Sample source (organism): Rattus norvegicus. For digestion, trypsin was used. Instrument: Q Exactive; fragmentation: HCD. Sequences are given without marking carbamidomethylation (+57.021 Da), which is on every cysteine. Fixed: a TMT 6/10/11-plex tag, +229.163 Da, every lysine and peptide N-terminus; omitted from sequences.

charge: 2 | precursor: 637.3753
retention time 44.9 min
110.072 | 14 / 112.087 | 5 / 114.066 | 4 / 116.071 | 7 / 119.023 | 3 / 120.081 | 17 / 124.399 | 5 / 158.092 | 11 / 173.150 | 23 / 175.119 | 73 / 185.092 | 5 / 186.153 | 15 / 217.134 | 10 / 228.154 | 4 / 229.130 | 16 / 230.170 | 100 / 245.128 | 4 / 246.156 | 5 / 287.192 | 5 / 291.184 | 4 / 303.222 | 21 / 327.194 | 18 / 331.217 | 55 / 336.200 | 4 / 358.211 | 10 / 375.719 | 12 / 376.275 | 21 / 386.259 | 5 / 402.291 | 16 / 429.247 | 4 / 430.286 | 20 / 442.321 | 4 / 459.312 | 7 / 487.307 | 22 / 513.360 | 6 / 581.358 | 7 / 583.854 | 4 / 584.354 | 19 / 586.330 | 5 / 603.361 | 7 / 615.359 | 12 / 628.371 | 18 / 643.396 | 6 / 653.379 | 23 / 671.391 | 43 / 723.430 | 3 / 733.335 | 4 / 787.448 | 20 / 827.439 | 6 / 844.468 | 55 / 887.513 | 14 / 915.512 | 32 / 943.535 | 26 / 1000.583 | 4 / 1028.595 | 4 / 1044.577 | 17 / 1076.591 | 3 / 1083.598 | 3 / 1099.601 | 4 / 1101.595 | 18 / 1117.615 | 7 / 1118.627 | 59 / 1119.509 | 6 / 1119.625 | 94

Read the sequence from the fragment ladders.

For precursor m/z 637.3753 and charge 2+: neutral mass 1272.736 Da.

Beginning at water plus a proton (19.018), read the y ions from the C-terminus:
y1 175.119: +156.101 = R
y2 246.156: +71.037 = A
y ion 603.361: +357.205 = an unread stretch
y ion 787.448: +184.087 = a gap that fits P + S (order open)
y ion 844.468: +57.020 = G
y ion 943.535: +99.067 = V
Spacing between the final y ion and MH+: 330.21 = T with the terminal +229.16

With a proton (1.007) as the starting point, the b ladder from the N-terminus reads:
b1 331.217: +330.210 = T with the terminal +229.16
b2 430.286: +99.069 = V
b3 487.307: +57.021 = G
b4 584.354: +97.047 = P
b5 671.391: +87.037 = S
b7 915.512: +244.121 = a gap that fits F + P, or L/I + M (order open)
b8 1028.595: +113.083 = L/I
Last b ion to whole peptide (MH+, less water): 227.14 = a gap that fits A + R, or L/I + N, or Q + V (order open)

What the steps support is TVGPS[gap 244.121]LAR; they leave the rest open. Read L as L or I.

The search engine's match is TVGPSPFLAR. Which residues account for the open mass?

PF weighs 244.121, for the gap of 244.121.
Peptide mass: 1272.739 Da (calculated).

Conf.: almost certain, 99%
Assigned peaks:
112.087: imm(R-NH3)
120.081: imm(F)
158.092: y1-NH3
175.119: y1
185.092: int. PS
217.134: int. PF-CO
229.130: y2-NH3
230.170: tag ion
245.128: int. PF
246.156: y2
303.222: a1
331.217: b1
358.211: int. PFL
402.291: a2
429.247: int. PFLA
430.286: b2
459.312: a3
487.307: b3
584.354: b4
586.330: y5-NH3
603.361: y5
628.371: prec-H2O++
643.396: a5
653.379: b5-H2O
671.391: b5
787.448: y7
827.439: y8-NH3
844.468: y8
887.513: a7
915.512: b7
943.535: y9
1028.595: b8